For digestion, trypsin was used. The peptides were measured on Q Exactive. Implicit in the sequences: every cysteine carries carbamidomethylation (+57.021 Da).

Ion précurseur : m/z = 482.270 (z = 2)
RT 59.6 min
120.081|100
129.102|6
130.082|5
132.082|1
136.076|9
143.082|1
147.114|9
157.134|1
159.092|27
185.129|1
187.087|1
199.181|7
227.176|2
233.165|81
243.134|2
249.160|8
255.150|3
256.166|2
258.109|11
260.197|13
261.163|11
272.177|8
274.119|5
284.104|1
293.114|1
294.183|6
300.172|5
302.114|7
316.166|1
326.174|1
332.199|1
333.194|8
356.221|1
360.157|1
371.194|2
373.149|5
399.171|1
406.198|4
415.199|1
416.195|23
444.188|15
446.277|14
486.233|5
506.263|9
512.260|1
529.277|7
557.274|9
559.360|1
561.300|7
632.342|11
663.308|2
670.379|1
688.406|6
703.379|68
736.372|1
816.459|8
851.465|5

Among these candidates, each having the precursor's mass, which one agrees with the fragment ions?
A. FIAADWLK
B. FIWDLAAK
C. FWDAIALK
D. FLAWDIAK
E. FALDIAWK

Answer A: FIAADWLK.

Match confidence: confident
Assigned peaks: F immonium at 120.081, a2 at 233.165, y6 at 703.379, W immonium at 159.092, int. AADW at 444.188, y3 at 446.277, y2 at 260.197, y5 at 632.342, b2 at 261.163, int. AAD at 258.109, y1 at 147.114, y7 at 816.459, int. WL-CO at 272.177, y4 at 561.300, int. DW at 302.114, y1-H2O at 129.102, int. ADW at 373.149, int. ADWL at 486.233, int. WL at 300.172, int. DW-CO at 274.119, int. IAAD at 371.194, int. IAA at 256.166, int. DWL at 415.199, int. IA at 185.129, int. AA at 143.082, b3 at 332.199, int. IA-CO at 157.134
Probable co-eluting peptide: LYELIWK/2 at m/z 482.78, with y2 at 333.194, b3 at 406.198, y4 at 559.360, y5 at 688.406, y6 at 851.465